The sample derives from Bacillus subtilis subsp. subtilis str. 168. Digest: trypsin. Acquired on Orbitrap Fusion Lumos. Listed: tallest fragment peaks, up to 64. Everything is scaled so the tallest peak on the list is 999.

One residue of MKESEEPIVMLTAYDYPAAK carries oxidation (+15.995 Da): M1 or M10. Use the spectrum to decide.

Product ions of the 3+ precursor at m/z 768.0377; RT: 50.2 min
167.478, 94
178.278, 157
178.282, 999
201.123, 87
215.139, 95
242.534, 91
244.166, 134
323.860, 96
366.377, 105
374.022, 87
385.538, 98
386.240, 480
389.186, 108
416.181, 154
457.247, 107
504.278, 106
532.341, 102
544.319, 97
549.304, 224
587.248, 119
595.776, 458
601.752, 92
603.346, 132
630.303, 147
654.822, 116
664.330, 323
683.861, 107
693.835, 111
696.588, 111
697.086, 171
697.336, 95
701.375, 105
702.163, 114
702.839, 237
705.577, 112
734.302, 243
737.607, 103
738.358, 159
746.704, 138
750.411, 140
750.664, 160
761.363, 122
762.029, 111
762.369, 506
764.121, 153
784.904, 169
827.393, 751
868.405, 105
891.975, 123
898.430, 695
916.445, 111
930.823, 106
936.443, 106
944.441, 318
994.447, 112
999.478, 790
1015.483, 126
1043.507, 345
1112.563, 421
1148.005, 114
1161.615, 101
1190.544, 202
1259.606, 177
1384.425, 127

The site is M10, and the peptide is written MKESEEPIVM(ox)LTAYDYPAAK. Putting the modification on M10 matches b6 at 734.302, b8 at 944.441 and b9 at 1043.507; putting it on M1 does not.

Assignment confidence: 0.99
Fragment ions:
386.240	y4
549.304	y5
664.330	y6
827.393	y7
898.430	y8
999.478	y9
1112.563	y10
1259.606	y11
630.303	y11 2+
784.904	y14 2+
389.186	b3
734.302	b6
416.181	b7 2+
944.441	b8
1043.507	b9
1190.544	b10
595.776	b10 2+
702.839	b12 2+
738.358	b13 2+
201.123	y2-NH3
587.248	b5-H2O
693.835	b12-H2O 2+
868.405	b15-H2O 2+
916.445	a8
746.704	prec-CH4SO 3+
762.029	prec-H2O 3+
762.369	prec-NH3 3+
215.139	LT internal
457.247	PIVM(ox) internal